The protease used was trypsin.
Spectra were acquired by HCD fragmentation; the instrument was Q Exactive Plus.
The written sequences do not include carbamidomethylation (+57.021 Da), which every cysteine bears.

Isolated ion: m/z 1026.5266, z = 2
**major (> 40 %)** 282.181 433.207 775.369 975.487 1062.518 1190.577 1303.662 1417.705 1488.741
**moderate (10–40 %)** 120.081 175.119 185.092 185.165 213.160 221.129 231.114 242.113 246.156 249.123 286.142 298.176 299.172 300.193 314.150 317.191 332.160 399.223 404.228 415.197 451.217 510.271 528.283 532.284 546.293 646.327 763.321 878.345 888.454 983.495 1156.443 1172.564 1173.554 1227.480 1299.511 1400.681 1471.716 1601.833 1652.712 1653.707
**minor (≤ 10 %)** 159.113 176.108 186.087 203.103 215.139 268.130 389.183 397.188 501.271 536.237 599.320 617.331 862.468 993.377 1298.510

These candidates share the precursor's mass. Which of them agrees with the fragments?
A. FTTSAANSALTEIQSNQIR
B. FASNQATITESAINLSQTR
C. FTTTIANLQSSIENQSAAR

Select C (FTTTIANLQSSIENQSAAR). Count of matched b and y ions: 3 for A, 2 for B and 18 for C.

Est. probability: 0.90
Explained peaks: F immonium = 120.08, y1 = 175.12, int TT-H2O = 185.09, int AN = 186.09, int TT = 203.10, int TI = 215.14, a2 = 221.13, b2-H2O = 231.11, y2 = 246.16, b2 = 249.12, int IAN = 299.17, y3 = 317.19, b3-H2O = 332.16, y4 = 404.23, b4-H2O = 433.21, b4 = 451.22, y5 = 532.28, b5-H2O = 546.29, b6-H2O = 617.33, y6 = 646.33, y7 = 775.37, b8 = 862.47, y8 = 888.45, y9 = 975.49, y10 = 1062.52, y11-H2O = 1172.56, y11-NH3 = 1173.55, y11 = 1190.58, y12 = 1303.66, y13-NH3 = 1400.68, y13 = 1417.71, y14-NH3 = 1471.72, y14 = 1488.74, y15 = 1601.83